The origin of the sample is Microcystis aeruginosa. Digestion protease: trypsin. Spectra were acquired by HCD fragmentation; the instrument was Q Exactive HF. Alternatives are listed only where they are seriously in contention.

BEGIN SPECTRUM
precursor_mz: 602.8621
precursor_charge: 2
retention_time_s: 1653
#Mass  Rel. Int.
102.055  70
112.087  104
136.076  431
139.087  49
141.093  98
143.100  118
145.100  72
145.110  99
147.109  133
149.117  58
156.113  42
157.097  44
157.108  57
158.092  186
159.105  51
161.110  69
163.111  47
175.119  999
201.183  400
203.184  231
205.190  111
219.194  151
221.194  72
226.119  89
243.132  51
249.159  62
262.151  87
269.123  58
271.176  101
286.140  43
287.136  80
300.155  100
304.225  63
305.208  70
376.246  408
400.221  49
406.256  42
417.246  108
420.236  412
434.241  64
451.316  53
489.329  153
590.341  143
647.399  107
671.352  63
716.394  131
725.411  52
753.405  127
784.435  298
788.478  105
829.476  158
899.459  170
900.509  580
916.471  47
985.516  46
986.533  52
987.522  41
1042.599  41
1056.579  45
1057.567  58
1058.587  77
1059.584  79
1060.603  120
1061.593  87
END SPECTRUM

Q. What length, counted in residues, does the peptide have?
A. 8 residues in total.

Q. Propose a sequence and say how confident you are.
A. [+304.2054]-AILGEIER
Confidence in the match: 90%
Not ruled out: -

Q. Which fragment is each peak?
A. 175.12 y(1), 417.25 y(3), 716.39 y(6), 829.48 y(7), 376.25 b(1), 489.33 b(2), 788.48 b(5), 157.11 y(1)-H2O, 158.09 y(1)-NH3, 287.14 y(2)-NH3, 400.22 y(3)-NH3, 300.16 internal-LGE, 102.06 Imm-E, 112.09 Imm-R-NH3
Probably co-isolated: [+304.2054]-DIGYYIR (2+, m/z 602.34): 590.34 b(3), 671.35 y(5), 753.41 b(4), 784.44 y(6), 916.47 b(5)